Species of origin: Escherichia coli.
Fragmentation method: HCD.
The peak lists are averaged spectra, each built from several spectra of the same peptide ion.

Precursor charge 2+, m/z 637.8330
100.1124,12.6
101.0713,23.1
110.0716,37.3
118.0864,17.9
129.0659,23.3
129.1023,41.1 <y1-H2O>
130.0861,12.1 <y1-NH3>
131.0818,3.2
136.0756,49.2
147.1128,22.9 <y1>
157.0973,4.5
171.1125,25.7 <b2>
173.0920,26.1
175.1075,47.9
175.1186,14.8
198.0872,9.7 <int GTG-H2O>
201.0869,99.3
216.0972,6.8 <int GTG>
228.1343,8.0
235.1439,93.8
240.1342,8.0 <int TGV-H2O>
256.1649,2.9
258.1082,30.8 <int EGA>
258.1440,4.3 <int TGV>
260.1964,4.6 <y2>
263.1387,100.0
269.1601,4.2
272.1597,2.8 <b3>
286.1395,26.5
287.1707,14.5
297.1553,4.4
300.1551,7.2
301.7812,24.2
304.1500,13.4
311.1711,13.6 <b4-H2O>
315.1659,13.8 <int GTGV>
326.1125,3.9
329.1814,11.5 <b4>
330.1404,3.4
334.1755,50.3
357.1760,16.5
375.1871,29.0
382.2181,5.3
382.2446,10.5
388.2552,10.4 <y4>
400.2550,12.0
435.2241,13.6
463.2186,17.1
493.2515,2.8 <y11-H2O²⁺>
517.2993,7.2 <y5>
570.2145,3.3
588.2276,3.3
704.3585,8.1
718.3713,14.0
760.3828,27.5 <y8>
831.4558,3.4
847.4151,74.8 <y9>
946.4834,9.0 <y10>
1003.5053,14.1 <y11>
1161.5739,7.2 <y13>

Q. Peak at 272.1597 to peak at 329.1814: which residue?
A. Delta = 57.0217; match: glycine (G) (residue mass 57.0215).

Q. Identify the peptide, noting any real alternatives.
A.
- IGTGVSGGEEGALK (0.99)

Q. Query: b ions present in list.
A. b2, b3 and b4.

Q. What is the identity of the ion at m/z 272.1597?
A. The peak at m/z 272.1597 is b3: the first 3 residues (IGT), charge 1+.

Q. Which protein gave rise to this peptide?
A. 6-phosphogluconate dehydrogenase, decarboxylating (gnd, P00350), residues 123 to 136.

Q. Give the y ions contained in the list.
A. y1, y2, y4, y5, y8, y9, y10, y11 and y13.